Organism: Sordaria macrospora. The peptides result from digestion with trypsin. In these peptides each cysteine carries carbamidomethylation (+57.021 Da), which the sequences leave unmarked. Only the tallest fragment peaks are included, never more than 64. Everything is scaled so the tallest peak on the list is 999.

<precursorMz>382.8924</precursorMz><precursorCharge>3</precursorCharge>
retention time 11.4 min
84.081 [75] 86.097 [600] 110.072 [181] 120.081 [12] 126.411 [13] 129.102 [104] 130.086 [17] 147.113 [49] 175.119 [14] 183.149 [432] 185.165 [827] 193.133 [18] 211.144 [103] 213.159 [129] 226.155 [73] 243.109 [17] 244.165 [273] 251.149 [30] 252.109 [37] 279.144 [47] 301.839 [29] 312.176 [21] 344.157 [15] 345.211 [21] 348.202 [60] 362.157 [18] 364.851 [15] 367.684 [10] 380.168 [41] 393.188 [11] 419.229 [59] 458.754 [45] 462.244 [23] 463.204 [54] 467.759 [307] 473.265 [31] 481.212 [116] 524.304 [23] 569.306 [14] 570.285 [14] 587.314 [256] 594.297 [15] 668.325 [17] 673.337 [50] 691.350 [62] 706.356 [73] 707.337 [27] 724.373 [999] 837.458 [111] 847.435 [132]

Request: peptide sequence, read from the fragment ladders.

The 3+ precursor at m/z 382.8924 corresponds to a neutral mass of 1145.655 Da.

y ladder from the C-terminus, baseline water + proton = 19.018:
y1 147.113: +128.095 = K
y2 244.165: +97.052 = P
y3 345.211: +101.046 = T
y4 473.265: +128.054 = Q
y5 587.314: +114.049 = N
y6 724.373: +137.059 = H
y7 837.458: +113.085 = L/I
The last y ion falls 309.20 short of MH+, which corresponds to a gap (residues unknown)

Together the steps give [gap 309.20]LHNQTPK, with each open stretch written as its mass. I and L are not distinguished.

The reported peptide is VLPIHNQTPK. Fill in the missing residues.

VLP weighs 309.205, for the gap of 309.20.
Its calculated mass is 1145.656 Da, and the precursor gives 1145.655.

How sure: 0.99
Labelled peaks: y1 at 147.113, y2 at 244.165, y3 at 345.211, y4 at 473.265, y5 at 587.314, y6 at 724.373, y7 at 837.458, y7²⁺ at 419.229, y8²⁺ at 467.759, y8³⁺ at 312.176, y9²⁺ at 524.304, b2 at 213.159, y1-H2O at 129.102, y1-NH3 at 130.086, y2-H2O at 226.155, y5-H2O at 569.306, y5-NH3 at 570.285, y6-H2O at 706.356, y6-NH3 at 707.337, y8-H2O²⁺ at 458.754, a2 at 185.165, int(LP-CO) at 183.149, int(LP) at 211.144, int(NQ) at 243.109, int(IH) at 251.149, int(HN) at 252.109, int(NQT) at 344.157, int(PIH) at 348.202, int(HNQ) at 380.168, int(PIHN) at 462.244, int(HNQT) at 481.212, int(PIHNQT) at 691.350, imm(K-NH3) at 84.081, imm(L/I) at 86.097, imm(H) at 110.072